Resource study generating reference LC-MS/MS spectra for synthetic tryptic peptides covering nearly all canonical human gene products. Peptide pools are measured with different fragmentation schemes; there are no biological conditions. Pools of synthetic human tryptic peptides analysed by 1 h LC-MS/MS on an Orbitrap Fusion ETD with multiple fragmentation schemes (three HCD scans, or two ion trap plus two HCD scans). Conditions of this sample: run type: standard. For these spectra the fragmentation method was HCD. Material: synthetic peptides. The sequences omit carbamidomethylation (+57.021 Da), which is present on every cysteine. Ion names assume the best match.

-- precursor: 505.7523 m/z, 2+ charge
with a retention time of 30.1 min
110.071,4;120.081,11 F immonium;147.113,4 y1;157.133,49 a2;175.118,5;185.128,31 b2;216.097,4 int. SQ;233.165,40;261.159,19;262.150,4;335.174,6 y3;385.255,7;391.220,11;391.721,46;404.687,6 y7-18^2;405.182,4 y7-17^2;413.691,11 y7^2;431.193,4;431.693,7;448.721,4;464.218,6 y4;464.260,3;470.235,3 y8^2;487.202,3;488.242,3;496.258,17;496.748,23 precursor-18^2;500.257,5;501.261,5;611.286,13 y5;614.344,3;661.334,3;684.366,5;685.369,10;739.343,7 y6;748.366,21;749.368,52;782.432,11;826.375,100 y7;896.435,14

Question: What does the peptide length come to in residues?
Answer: Number of residues: 9.

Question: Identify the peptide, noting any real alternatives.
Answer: ALSQFEGMK
Match confidence: high, 99%